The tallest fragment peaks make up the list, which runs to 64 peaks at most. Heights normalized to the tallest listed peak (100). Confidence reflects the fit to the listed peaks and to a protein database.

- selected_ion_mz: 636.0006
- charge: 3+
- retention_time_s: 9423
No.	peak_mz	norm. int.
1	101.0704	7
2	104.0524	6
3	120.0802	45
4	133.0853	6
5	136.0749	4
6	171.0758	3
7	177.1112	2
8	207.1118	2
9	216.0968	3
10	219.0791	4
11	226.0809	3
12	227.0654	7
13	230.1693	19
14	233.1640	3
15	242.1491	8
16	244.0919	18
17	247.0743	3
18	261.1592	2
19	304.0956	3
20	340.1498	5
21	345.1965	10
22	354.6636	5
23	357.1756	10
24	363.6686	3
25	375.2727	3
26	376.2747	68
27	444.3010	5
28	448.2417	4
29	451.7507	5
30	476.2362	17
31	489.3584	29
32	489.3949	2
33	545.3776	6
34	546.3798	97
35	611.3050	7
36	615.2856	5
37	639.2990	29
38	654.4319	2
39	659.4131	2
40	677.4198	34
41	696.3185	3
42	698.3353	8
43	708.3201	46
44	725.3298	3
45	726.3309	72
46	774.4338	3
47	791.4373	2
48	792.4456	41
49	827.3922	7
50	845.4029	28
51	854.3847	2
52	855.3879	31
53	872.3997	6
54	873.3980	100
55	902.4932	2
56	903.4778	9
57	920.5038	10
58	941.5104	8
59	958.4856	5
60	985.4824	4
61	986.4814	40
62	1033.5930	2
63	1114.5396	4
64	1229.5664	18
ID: (+229.16)-DMYSFLQDMGLK(+229.16)
Posterior probability: 99%
Elemental formula: C80[13C]8H138N16[15N]2O24S2 | Explained intensity: 90% | Measured neutral mass: 1904.980 Da
What each peak is:
| m/z | ion |
|---|---|
| 376.2747 | y1 |
| 489.3584 | y2 |
| 546.3798 | y3 |
| 677.4198 | y4 |
| 792.4456 | y5 |
| 920.5038 | y6 |
| 1033.5930 | y7 |
| 345.1965 | b1 |
| 476.2362 | b2 |
| 639.2990 | b3 |
| 726.3309 | b4 |
| 873.3980 | b5 |
| 986.4814 | b6 |
| 1114.5396 | b7 |
| 1229.5664 | b8 |
| 659.4131 | y4-18 |
| 774.4338 | y5-18 |
| 902.4932 | y6-18 |
| 903.4778 | y6-17 |
| 451.7507 | y6-18(2+) |
| 708.3201 | b4-18 |
| 855.3879 | b5-18 |
| 448.2417 | a2 |
| 611.3050 | a3 |
| 698.3353 | a4 |
| 845.4029 | a5 |
| 958.4856 | a6 |
| 216.0968 | internal QD-28 |
| 219.0791 | internal DM-28 |
| 233.1640 | internal FL-28 |
| 242.1491 | internal LQ |
| 244.0919 | internal QD |
| 247.0743 | internal DM |
| 261.1592 | internal FL |
| 304.0956 | internal DMG |
| 357.1756 | internal LQD |
| 101.0704 | imm(Q) |
| 104.0524 | imm(M) |
| 120.0802 | imm(F) |
| 136.0749 | imm(Y) |
| 230.1693 | intact tag |

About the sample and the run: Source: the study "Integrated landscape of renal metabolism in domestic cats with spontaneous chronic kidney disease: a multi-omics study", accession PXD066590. The biological source of the sample is Felis catus. Protein digestion was performed with trypsin. Measured on Orbitrap Fusion Lumos.